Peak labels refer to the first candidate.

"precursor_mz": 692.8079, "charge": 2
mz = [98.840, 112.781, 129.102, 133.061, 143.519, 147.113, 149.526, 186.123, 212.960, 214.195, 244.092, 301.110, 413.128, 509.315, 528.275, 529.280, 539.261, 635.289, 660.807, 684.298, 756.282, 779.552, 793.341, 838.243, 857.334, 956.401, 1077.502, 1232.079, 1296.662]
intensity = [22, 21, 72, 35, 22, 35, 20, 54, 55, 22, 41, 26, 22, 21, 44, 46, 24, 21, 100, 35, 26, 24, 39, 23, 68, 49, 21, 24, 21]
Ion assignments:
147.113 y1 +K
756.282 y6
857.334 y7 +T
956.401 y8 +V
635.289 y11^2 +QGK
244.092 b2 +DQ
301.110 b3 +G
528.275 b5 +KV
129.102 y1-18
793.341 y7-64
660.807 prec-64^2
684.298 prec-17^2
ID: DQGKVTDMESM(+15.99)K
Match probability: 55%
Alternatives: DQGKVTDM(+15.99)ESMK [40%]
Protein match: Phospholipase B-like 1 (PLBD1, Q9GL30)
Protein's organism: Bos taurus
Observed mass: 1383.601 Da

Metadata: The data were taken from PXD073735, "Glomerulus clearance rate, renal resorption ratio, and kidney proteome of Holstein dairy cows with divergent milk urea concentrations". The sample was obtained from Bos taurus. The sample: strain: German Holstein; material: kidney cortex and medulla; medium: total mixed ration, 15% crude protein. The proteins had been digested by trypsin. The measurements were made on Q Exactive HF.